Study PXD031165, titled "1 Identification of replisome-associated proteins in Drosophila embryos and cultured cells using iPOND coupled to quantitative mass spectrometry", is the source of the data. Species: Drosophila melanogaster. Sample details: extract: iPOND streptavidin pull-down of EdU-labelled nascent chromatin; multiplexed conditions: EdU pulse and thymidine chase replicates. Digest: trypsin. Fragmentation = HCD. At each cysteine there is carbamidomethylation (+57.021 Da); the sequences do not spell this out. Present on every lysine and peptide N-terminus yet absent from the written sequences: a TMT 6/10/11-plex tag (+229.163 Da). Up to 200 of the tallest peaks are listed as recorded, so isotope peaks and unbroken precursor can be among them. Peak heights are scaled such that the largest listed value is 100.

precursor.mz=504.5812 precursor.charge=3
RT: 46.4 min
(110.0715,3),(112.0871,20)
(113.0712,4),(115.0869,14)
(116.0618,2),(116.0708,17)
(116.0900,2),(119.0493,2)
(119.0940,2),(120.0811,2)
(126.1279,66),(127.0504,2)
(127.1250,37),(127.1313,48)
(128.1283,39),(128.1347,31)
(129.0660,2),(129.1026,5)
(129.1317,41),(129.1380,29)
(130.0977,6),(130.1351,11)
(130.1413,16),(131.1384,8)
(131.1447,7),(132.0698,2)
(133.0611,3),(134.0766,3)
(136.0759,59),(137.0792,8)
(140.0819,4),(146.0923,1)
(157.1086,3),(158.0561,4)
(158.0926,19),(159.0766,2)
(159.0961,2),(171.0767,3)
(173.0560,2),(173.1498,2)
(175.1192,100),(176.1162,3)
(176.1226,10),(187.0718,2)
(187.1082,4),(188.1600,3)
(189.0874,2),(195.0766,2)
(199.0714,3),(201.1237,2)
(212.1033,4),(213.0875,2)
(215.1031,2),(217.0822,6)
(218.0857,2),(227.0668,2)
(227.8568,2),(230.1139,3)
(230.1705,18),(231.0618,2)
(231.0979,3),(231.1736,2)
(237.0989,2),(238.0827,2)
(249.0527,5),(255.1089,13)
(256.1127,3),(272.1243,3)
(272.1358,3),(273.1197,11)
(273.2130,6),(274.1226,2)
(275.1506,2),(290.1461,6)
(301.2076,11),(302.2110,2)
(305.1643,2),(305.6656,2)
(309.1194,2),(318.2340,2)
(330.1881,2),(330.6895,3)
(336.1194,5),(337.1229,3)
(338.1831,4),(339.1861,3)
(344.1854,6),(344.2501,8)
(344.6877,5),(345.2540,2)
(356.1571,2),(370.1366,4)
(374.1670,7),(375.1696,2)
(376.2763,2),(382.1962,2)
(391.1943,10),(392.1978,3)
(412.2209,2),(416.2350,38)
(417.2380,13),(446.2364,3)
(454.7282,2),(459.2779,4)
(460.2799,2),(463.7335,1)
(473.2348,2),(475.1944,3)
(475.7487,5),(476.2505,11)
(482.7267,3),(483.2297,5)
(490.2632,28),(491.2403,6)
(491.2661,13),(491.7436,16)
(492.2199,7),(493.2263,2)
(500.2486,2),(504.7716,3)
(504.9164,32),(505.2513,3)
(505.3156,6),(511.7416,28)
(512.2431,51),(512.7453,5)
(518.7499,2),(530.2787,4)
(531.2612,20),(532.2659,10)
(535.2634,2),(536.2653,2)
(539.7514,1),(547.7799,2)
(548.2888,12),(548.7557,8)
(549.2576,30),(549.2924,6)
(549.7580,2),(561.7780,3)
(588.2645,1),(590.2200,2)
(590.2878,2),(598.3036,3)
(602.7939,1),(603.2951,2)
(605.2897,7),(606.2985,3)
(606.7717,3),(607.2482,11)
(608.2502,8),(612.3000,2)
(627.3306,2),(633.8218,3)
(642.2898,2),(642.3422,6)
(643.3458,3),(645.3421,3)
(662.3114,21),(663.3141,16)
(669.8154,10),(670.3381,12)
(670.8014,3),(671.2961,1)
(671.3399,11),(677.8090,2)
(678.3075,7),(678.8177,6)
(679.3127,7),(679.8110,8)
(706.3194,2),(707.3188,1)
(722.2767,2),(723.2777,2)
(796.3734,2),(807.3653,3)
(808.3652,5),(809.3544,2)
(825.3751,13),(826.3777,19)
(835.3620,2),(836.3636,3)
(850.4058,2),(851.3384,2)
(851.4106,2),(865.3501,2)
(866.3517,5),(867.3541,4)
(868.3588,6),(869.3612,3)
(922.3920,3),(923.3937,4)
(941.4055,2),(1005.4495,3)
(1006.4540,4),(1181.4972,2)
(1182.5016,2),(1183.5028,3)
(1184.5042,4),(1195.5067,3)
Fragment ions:
175.1192: y1
290.1461: y2
391.1943: y3
490.2632: y4
605.2897: y5
662.3114: y6
825.3751: y7
491.2403: y8²⁺
548.7557: y9²⁺
301.2076: b1
416.2350: b2
531.2612: b3
344.1854: b4²⁺
511.7416: b7²⁺
157.1086: y1-H2O
158.0926: y1-NH3
272.1358: y2-H2O
273.1197: y2-NH3
374.1670: y3-NH3
473.2348: y4-NH3
588.2645: y5-NH3
807.3653: y7-H2O
482.7267: y8-NH3²⁺
539.7514: y9-H2O²⁺
670.3381: b4-NH3
1005.4495: b7-NH3
602.7939: b9-H2O²⁺
273.2130: a1
173.0560: int(GD)
187.1082: int(DV-CO)
189.0874: int(TD-CO)
199.0714: int(TD-H2O)
201.1237: int(VT)
215.1031: int(DV)
217.0822: int(TD)
231.0618: int(DD)
272.1243: int(GDV)
336.1194: int(YGD)
492.2199: int(DRYG)
112.0871: immonium R-NH3
136.0759: immonium Y
230.1705: whole tag
126.1279: reporter
127.1250: reporter
127.1313: reporter
128.1283: reporter
128.1347: reporter
129.1317: reporter
129.1380: reporter
130.1351: reporter
130.1413: reporter
131.1384: reporter
131.1447: reporter
137.0792: immonium Y isotope
159.0961: y1-NH3 isotope
176.1226: y1 isotope
218.0857: int(TD) isotope
231.1736: whole tag isotope
274.1226: y2-NH3 isotope
302.2110: b1 isotope
344.6877: b4²⁺ isotope
375.1696: y3-NH3 isotope
392.1978: y3 isotope
417.2380: b2 isotope
491.2661: y4 isotope
493.2263: int(DRYG) isotope
532.2659: b3 isotope
603.2951: b9-H2O²⁺ isotope
606.2985: y5 isotope
663.3141: y6 isotope
671.3399: b4-NH3 isotope
Candidate peptides:
1. ADDRYGDVTDR - high, 99%
Precursor mass error: +0.2 ppm; Intensity explained: 62%; Cleavages seen: 10 of 10; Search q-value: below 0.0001; Protein match: RE24907p (Saf-B, Q8IGV1); Protein's organism: Drosophila melanogaster; Measured neutral mass: 1510.722 Da; Stretches of unproven order: none